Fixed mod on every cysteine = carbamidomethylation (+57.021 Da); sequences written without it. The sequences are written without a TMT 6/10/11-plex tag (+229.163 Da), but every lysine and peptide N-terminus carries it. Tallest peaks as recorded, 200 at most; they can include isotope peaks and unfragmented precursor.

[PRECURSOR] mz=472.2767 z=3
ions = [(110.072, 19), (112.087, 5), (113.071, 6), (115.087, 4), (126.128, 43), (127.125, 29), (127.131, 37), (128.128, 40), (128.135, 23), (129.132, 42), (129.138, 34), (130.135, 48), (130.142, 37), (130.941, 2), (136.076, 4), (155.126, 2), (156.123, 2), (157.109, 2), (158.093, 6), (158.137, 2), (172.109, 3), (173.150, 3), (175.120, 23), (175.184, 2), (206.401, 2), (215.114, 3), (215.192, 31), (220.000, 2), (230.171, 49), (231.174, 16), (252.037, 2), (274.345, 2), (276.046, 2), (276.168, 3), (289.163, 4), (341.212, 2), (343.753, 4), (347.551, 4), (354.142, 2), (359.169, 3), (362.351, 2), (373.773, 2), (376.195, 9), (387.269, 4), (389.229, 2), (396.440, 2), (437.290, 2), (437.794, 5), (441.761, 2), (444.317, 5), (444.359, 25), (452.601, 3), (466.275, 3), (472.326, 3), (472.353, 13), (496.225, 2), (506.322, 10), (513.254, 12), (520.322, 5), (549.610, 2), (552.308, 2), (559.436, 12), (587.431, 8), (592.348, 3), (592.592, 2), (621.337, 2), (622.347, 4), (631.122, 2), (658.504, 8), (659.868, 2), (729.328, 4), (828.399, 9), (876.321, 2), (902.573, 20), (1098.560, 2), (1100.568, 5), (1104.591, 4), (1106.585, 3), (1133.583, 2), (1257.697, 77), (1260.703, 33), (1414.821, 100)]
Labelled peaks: y1 +R (175.120), y3 +GG (289.163), y4 +S (376.195), y5 +H (513.254), y7 +SE (729.328), y8 +V (828.399), b1 +K (587.431), b2 2+ +V (343.753), b3 2+ +S (387.269), b4 +E (902.573), b5 2+ +H (520.322), b7 2+ +SG (592.348), y1-H2O (157.109), y1-NH3 (158.093), y2-NH3 (215.114), y4-NH3 (359.169), y5-NH3 (496.225), a1 (559.436), a2 (658.504), precursor-H2O 3+ (466.275), precursor (1414.821), internal-SEH (354.142), immonium H (110.072), immonium R-NH3 (112.087), tag ion (230.171), reporter (126.128), reporter (127.125), reporter (127.131), reporter (128.128), reporter (128.135), reporter (129.132), reporter (129.138), reporter (130.135), reporter (130.142), tag ion iso1 (231.174)
Candidates:
1) KVSEHSGGR (secure, 99%)
Mods: only the fixed ones; Intensity explained: 69%; Bond coverage: 8 of 8; Protein: Thioredoxin domain-containing protein 5 (TXNDC5, Q8NBS9); Order taken from the database: none

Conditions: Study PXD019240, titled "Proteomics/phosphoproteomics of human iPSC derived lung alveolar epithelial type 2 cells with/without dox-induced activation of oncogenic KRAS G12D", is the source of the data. The sample was obtained from Homo sapiens. The sample: strain: iPSC line with NKX2-1 GFP and SFTPC tdTomato reporters; material: iPSC-derived alveolar epithelial type 2 cells; genotype: doxycycline-inducible KRAS G12D in AAVS1; extract: whole proteome; tmt mix: doxycycline vs vehicle. The proteins had been digested by trypsin. Run on Q Exactive HF-X. Multiply charged fragments may be listed at their singly charged m/z, since the data were charge-deconvoluted.